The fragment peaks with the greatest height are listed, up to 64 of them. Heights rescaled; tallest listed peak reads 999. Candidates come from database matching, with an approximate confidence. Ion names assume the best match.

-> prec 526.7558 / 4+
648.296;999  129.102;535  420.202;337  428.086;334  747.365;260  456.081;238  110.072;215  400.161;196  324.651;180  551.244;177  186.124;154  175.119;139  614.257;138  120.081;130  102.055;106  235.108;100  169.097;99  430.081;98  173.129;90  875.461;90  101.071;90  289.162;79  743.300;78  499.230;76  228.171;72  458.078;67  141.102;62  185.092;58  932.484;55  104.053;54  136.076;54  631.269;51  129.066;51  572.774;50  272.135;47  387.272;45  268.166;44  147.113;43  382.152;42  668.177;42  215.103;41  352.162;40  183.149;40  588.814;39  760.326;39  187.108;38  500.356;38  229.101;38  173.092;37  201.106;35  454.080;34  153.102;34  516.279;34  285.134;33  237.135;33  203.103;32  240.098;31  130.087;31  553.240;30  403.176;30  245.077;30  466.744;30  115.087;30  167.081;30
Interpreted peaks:
* 175.119 = y1 +R
* 289.162 = y2 +N
* 420.202 = y3 +M
* 551.244 = y4 +M
* 648.296 = y5 +P
* 324.651 = y5 2+
* 747.365 = y6 +V
* 932.484 = y7 +K(cam)
* 466.744 = y7 2+
* 516.279 = y8 2+ +V
* 400.161 = b3 +DFH
* 499.230 = b4 +V
* 614.257 = b5 +D
* 743.300 = b6 +E
* 272.135 = y2-NH3
* 403.176 = y3-NH3
* 631.269 = y5-NH3
* 382.152 = b3-H2O
* 235.108 = a2
* 185.092 = TT-H2O internal
* 187.108 = VD-CO internal
* 201.106 = PM-CO internal
* 203.103 = TT internal
* 215.103 = VD internal
* 229.101 = PM internal
* 237.135 = HV internal
* 245.077 = DE internal
* 285.134 = FH internal
* 352.162 = HVD internal
* 101.071 = imm Q
* 102.055 = imm E
* 104.053 = imm M
* 110.072 = imm H
* 120.081 = imm F
Possible peptides: {"DFHVDEQTTVK(cam)VPMMNR": "probable"}
Precursor mass error: +3.0 ppm; Bonds covered: 12 of 16; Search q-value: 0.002; From protein: Alpha-1-antiproteinase (SERPINA1, P34955); Organism: Bos taurus; Order taken from the database: D1-H3, Q7-T9

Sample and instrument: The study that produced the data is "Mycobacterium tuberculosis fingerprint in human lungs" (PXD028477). Species in the dataset: Homo sapiens and Mycobacterium tuberculosis H37Rv. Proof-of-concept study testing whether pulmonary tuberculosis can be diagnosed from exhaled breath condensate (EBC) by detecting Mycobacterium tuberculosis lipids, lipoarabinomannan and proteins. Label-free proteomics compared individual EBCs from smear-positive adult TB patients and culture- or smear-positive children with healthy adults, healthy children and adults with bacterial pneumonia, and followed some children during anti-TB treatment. Conditions of this sample: material: exhaled breath condensate; extract: total protein, trypsin digest. Enzyme: trypsin. The measurements were made on Q Exactive HF-X.